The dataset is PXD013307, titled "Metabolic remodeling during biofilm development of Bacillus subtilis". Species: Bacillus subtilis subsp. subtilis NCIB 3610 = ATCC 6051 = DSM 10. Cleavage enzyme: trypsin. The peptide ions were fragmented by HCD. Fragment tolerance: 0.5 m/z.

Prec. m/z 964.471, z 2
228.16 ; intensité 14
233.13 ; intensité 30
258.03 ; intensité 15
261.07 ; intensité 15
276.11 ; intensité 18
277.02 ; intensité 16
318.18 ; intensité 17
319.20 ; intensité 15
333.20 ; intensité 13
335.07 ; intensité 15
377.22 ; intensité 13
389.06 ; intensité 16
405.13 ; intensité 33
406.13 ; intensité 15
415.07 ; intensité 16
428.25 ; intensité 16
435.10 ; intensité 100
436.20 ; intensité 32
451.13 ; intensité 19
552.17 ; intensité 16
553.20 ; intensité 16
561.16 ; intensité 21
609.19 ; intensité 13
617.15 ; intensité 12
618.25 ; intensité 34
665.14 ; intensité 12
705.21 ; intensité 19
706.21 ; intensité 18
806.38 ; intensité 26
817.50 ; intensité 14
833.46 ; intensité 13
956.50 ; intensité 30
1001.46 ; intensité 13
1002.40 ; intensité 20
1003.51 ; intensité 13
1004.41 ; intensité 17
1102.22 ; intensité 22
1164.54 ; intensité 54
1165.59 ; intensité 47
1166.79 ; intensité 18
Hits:
* IFGAEFVGTSITSGGNGADK [99%]
Calculated mass: 1926.9323 Da; Intensity explained: 33%; Bonds covered: 9 of 19; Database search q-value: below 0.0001; Protein match: Alkaline phosphatase D (phoD, P42251); Order not shown by the fragments: I1-F2, E5-V7, G8-I11, G15-G17, A18-K20
Fragment assignments:
333.20,y3 +ADK
561.16,y6 +GNG
618.25,y7 +G
705.21,y8 +S
806.38,y9 +T
1164.54,y13
261.07,b2 +IF
318.18,b3 +G
389.06,b4 +A
233.13,a2
1165.59,y13 isotope